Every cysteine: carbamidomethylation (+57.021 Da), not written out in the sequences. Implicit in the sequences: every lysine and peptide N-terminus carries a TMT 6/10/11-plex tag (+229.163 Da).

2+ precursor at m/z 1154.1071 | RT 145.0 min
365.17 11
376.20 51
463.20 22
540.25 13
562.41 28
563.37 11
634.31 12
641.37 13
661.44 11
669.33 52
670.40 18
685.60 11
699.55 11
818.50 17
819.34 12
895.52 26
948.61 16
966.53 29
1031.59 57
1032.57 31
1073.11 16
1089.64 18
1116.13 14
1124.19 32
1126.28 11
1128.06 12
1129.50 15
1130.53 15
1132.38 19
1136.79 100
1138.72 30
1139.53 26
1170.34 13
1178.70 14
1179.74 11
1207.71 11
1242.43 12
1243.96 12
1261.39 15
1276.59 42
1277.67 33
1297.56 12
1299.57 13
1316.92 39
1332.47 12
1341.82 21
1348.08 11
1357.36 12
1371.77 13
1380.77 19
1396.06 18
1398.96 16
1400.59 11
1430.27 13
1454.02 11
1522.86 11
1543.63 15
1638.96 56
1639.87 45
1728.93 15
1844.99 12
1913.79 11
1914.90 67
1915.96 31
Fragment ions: y14 = 1914.90, y7 = 1031.59, y12 = 1638.96, b3 = 669.33, y1 = 376.20, y12 iso1 = 1639.87, b8 = 1276.59, b8 iso1 = 1277.67, y14 iso1 = 1915.96, y7 iso1 = 1032.57, b6 = 966.53, y3 = 562.41, b5 = 895.52, y2 = 463.20, y9 = 1341.82, b3 iso1 = 670.40, b6-H2O = 948.61, b7 = 1129.50, y8 = 1178.70, a3 = 641.37, b2 = 540.25, b13 = 1844.99, y8 iso1 = 1179.74, b14-H2O = 1913.79, y4 = 661.44, a1 = 365.17, y3 iso1 = 563.37
Putative peptide: YFEPEAYFPSWVVSK
Conf.: 99%
Mods: only the fixed ones; Calculated mass: 2306.2029 Da; Bond coverage: 11 of 14; From protein: FERM domain-containing protein 6 (FRMD6, Q96NE9); Species: Homo sapiens; Observed mass: 2306.200 Da

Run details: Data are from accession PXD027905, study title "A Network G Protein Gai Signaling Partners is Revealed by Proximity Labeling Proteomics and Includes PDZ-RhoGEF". Organism: Homo sapiens. Digestion enzyme: trypsin. Instrument = Orbitrap Fusion; fragmentation = CID. Fragment masses are of low resolution, good to about 0.5 m/z.